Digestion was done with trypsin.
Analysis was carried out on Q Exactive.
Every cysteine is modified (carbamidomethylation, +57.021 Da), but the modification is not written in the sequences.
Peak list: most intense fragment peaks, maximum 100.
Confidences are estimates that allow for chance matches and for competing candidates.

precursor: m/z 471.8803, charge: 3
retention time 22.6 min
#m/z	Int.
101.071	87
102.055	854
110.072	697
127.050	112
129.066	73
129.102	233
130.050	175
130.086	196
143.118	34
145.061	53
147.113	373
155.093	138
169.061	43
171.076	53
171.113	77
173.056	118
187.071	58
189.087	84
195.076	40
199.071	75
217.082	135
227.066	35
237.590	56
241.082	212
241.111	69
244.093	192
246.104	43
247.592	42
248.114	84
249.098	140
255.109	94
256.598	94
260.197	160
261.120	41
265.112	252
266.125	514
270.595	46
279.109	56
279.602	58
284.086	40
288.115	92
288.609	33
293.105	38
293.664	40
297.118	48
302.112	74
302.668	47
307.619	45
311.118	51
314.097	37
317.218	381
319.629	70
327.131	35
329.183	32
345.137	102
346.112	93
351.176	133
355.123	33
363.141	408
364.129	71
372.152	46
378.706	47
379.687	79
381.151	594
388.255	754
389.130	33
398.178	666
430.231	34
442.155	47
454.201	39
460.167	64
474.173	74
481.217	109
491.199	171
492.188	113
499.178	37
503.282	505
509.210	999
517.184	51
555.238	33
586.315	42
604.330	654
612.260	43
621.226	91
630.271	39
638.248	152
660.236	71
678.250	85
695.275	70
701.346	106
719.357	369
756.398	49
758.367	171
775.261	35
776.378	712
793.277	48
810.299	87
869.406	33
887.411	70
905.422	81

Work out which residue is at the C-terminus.
K, that is, lysine.

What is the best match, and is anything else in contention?
HQDQEGDTDAGLK, probability 99%

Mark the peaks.
y1 147.113; y2 260.197; y3 317.218; y4 388.255; y5 503.282; y6 604.330; y6^2 302.668; y7 719.357; y8 776.378; y9 905.422; b2 266.125; b3 381.151; b4 509.210; b4^2 255.109; b5 638.248; b5^2 319.629; b6 695.275; b7 810.299; y1-H2O 129.102; y1-NH3 130.086; y6-H2O 586.315; y6-H2O^2 293.664; y7-H2O 701.346; y7-H2O^2 351.176; y8-H2O 758.367; y8-H2O^2 379.687; y9-H2O 887.411; y12-NH3^2 630.271; b2-H2O 248.114; b2-NH3 249.098; b3-H2O 363.141; b3-NH3 364.129; b4-H2O 491.199; b4-NH3 492.188; b4-H2O^2 246.104; b5-NH3 621.226; b5-NH3^2 311.118; b6-NH3 678.250; b7-NH3 793.277; a4 481.217; int. AG 129.066; int. GL-CO 143.118; int. GD-CO 145.061; int. EG-H2O 169.061; int. GL 171.113; int. GD 173.056; int. EG 187.071; int. DT-CO 189.087; int. DT-H2O 199.071; int. DT 217.082; int. QD 244.093; int. QDQ 372.152; int. GDTD 389.130; imm. Q 101.071; imm. E 102.055; imm. H 110.072

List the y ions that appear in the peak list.
y1, y2, y3, y4, y5, y6, y7, y8 and y9.

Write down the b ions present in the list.
b2, b3, b4, b5, b6 and b7.

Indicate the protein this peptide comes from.
Microtubule-associated protein tau (MAPT, P10636), residues 32 to 44.

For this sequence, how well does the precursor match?
theoretical_mz=471.8795; error=+1.6 ppm.